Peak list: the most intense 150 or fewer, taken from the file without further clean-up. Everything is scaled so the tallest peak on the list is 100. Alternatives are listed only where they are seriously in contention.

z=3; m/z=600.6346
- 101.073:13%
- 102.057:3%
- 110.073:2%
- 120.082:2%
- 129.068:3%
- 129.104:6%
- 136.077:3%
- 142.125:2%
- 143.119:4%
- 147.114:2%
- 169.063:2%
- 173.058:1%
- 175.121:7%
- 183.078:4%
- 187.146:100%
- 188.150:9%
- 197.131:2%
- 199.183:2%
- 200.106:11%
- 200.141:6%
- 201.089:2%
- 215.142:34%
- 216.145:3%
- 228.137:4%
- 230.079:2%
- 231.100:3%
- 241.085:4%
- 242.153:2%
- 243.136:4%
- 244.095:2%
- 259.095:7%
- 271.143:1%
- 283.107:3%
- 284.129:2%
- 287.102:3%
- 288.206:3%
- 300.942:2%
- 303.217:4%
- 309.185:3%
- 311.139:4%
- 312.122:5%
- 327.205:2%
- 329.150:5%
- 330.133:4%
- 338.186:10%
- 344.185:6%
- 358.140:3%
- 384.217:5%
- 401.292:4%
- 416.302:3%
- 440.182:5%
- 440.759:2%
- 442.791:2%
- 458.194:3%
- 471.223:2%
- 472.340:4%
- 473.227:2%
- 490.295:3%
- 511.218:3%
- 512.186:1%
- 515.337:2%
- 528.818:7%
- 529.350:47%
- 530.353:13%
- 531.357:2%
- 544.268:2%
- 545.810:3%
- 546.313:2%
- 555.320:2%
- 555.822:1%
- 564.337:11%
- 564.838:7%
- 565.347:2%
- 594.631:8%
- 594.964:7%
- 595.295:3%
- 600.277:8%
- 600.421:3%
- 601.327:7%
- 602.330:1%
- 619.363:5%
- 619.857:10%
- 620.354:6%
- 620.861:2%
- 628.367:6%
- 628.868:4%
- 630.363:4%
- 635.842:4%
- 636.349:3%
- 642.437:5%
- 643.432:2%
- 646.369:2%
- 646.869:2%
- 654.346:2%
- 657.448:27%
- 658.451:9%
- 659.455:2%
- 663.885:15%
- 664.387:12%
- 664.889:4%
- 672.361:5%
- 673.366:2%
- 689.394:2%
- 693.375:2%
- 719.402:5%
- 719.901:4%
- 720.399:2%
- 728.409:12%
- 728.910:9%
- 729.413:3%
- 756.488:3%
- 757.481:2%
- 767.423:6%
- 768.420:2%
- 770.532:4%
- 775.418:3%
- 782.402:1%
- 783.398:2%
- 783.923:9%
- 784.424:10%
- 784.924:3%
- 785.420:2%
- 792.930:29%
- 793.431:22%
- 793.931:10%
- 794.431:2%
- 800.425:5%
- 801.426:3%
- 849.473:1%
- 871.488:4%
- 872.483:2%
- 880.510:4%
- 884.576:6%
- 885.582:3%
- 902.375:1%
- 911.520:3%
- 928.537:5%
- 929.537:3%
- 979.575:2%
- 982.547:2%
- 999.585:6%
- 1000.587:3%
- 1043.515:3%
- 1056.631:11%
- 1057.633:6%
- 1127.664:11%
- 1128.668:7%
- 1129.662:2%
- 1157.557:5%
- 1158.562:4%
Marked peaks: 101.073 [a1], 110.073 [immonium H], 136.077 [immonium Y], 169.063 [b2-NH3], 175.121 [y1], 283.107 [b3-NH3], 288.206 [y2], 384.217 [y6++], 440.759 [y7++], 490.295 [y8++], 512.186 [b5-H2O], 515.337 [y4], 545.810 [y9-NH3++], 546.313 [y9-NH3++ isotope], 594.631 [precursor-H2O+++], 594.964 [precursor-H2O+++ isotope], 595.295 [precursor-H2O+++ 2nd isotope], 630.363 [y5], 693.375 [y11++], 767.423 [y6], 768.420 [y6 isotope], 880.510 [y7], 902.375 [b8-H2O], 979.575 [y8]
Rank 1: QGNDDYQVLHDINLR, strong, 90%
Modifications: none | Theoretical neutral mass: 1798.8598 Da | Intensity explained: 11% | Bond coverage: 8 of 14 | Protein's organism: Leuconostoc gelidum | Stretches of unproven order: Q1-D4, D5-Q7, I12-N13
Probable co-eluting peptide: KTLEEAQAGDNIGALLR, charge 3, m/z 600.33; its peaks: 401.292 [y3], 529.350 [y5], 601.327 [b5], 642.437 [y6], 672.361 [b6], 800.425 [b7], 928.537 [y9], 1043.515 [b10], 1157.557 [b11]

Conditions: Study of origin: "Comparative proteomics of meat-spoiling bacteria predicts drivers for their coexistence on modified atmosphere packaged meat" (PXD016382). The sample: material: bacterial cells; medium: meat simulation medium; time: exponential growth phase. Digestion: trypsin. Acquisition: HCD on Q Exactive HF-X.